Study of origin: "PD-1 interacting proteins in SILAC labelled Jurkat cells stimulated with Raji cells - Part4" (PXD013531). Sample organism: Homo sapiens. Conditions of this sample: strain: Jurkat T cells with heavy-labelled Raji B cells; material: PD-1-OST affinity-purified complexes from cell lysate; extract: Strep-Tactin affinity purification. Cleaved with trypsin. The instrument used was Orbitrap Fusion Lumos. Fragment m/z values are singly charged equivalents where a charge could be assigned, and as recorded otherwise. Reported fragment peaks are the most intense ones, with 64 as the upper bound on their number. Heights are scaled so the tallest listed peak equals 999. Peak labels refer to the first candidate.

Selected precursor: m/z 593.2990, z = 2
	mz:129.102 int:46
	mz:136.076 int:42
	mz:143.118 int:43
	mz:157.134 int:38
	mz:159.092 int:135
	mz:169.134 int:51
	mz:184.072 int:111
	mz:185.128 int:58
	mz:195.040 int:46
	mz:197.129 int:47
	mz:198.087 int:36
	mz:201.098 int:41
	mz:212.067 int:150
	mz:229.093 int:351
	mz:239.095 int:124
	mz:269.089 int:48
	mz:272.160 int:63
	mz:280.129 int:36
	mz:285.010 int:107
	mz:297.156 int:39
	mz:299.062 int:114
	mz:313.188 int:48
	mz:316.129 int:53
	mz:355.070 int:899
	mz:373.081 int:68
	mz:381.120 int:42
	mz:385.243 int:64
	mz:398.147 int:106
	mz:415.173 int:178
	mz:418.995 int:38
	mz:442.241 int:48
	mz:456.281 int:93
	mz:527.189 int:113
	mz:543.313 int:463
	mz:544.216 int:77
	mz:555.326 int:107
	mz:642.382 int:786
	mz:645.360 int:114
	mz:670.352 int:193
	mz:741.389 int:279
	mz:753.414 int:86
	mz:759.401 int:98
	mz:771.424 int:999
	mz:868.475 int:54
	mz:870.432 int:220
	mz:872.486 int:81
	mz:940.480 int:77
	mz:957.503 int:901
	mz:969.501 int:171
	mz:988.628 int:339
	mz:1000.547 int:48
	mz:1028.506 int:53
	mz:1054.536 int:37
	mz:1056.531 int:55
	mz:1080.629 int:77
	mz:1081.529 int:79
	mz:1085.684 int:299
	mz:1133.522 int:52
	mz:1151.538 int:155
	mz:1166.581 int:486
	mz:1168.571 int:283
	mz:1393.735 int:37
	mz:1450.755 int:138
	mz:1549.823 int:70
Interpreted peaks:
- y1 +R[Label:13C(6)15N(4)], 185.128
- y2 +S, 272.160
- y3 +L, 385.243
- y4 +A, 456.281
- y5 +S, 543.313
- y6 +V, 642.382
- y7 +E, 771.424
- y8 +W, 957.503
- b2 +NN, 229.093
- b3 +W, 415.173
- b4 +E, 544.216
- y7-H2O, 753.414
- y8-NH3, 940.480
- b2-NH3, 212.067
- b3-NH3, 398.147
- b4-NH3, 527.189
- a2, 201.098
- WE internal, 316.129
- W immonium, 159.092
Top hit: NNWEVSALSR[Label:13C(6)15N(4)] - 99%
PTMs: a heavy SILAC label on R10 | Formula: C44[13C]6H78N12[15N]4O17 | Monoisotopic mass: 1184.5814 Da | Mass error: +1.8 ppm | Share of listed intensity explained: 46% | Bonds covered: 8 of 9 | Protein match: DNA-dependent protein kinase catalytic subunit (PRKDC, P78527) | Position in protein: 811-820 | Organism: Homo sapiens | Order taken from the database: none